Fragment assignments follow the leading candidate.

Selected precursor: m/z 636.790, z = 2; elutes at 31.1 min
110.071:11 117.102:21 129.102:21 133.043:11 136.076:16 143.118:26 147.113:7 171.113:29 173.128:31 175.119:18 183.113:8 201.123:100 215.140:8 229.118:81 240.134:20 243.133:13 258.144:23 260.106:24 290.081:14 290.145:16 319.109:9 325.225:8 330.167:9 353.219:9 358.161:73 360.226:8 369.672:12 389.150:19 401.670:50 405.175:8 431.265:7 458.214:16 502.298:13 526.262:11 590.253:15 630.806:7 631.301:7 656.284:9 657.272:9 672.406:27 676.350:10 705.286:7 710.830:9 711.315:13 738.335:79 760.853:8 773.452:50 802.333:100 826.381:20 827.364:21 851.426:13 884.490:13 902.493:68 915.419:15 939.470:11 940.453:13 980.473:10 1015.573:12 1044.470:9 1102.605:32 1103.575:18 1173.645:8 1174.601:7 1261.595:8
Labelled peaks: 175.12 y1, 590.25 y4, 705.29 y5, 802.33 y6, 401.67 y6++, 915.42 y7, 458.21 y7++, 1044.47 y8, 229.12 b2, 358.16 b3, 738.34 y6-CH4SO, 369.67 y6-CH4SO++, 851.43 y7-CH4SO, 201.12 a2, 330.17 a3, 110.07 immonium H
Best hit: DLELPDMHM[Oxidation]R
Assignment confidence: uncertain
Lower-ranked matches: DLELPDM[Oxidation]HMR (uncertain)

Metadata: organism=Homo sapiens. Recorded for this sample: material: cell lysate affinity pull-down. The digesting enzyme was trypsin. These are HCD spectra acquired on Q Exactive Plus.